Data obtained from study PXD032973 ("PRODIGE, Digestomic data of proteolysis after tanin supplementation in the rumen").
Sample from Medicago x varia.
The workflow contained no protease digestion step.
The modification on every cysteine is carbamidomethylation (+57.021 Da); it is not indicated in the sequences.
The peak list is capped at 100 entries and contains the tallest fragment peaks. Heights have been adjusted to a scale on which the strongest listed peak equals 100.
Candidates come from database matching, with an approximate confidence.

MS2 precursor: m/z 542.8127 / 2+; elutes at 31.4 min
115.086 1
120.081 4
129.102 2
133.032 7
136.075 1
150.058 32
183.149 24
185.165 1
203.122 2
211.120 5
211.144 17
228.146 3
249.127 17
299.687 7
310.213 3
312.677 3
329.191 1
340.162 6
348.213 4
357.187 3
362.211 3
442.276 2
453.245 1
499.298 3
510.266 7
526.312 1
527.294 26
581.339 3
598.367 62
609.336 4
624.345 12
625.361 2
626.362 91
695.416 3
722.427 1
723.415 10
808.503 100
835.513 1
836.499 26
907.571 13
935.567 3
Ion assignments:
y1 +M: 150.058
y2 +V: 249.127
y3 +I: 362.211
b2 +AR: 228.146
b3 +E: 357.187
b5 +LG: 527.294
b6 +V: 626.362
b7 +P: 723.415
b8 +I: 836.499
b9 +V: 935.567
b2-NH3: 211.120
b3-NH3: 340.162
b4-NH3: 453.245
b5-NH3: 510.266
b6-NH3: 609.336
a3: 329.191
a5: 499.298
a6: 598.367
a7: 695.416
a8: 808.503
a9: 907.571
PI-CO internal: 183.149
PI internal: 211.144
VPI internal: 310.213
Putative IDs:
* ARELGVPIVM (0.99)
Modified residues: none; Formula: C48H85N13O13S; Theoretical neutral mass: 1083.6111 Da; Precursor mass error: -0.2 ppm; Bonds covered: 7 of 9; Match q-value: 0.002